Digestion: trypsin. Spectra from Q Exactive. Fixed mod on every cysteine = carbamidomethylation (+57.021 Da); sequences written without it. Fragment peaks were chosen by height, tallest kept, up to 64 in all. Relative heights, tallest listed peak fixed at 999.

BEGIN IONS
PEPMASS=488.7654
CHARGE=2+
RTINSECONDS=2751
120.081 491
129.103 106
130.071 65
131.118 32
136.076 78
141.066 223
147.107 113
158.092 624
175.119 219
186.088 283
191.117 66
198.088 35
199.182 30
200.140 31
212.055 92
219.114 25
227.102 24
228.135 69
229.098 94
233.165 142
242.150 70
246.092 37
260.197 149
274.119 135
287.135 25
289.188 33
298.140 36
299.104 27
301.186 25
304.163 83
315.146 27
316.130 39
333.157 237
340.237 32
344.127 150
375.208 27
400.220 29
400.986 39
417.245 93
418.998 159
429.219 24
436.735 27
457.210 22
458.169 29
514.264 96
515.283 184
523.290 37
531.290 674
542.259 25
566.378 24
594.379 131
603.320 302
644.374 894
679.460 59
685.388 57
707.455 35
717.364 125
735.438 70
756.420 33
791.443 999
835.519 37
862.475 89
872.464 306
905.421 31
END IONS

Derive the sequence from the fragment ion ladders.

Precursor neutral mass is 975.516 Da (m/z 488.7654, charge state 2+).

y series read C-terminus first; origin at water plus a proton (19.018):
y1 175.119: +156.101 = R
y2 304.163: +129.044 = E
y3 417.245: +113.082 = L/I
y4 531.290: +114.045 = N
y5 644.374: +113.084 = L/I
y6 791.443: +147.069 = F
y7 862.475: +71.032 = A
Subtracting the last y ion from MH+: 114.05 = N

Starting from a proton (1.007), the b series reads from the N-terminus:
b2 186.088: +185.081 = a gap that could be A + N, or G + Q
b3 333.157: +147.069 = F

The peptide matched here is NAFINLER; its mass is calculated as 975.514 Da. The masses do not tell L from I, so that choice is not read from the ladders.

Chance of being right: 99%
Peak labels:
120.081  Imm-F
158.092  a2
175.119  y1
186.088  b2
191.117  AF-CO internal
200.140  IN-CO internal
219.114  AF internal
228.135  IN internal
287.135  y2-NH3
304.163  y2
315.146  b3-H2O
316.130  b3-NH3
333.157  b3
400.220  y3-NH3
417.245  y3
429.219  b4-NH3
514.264  y4-NH3
531.290  y4
644.374  y5
791.443  y6
862.475  y7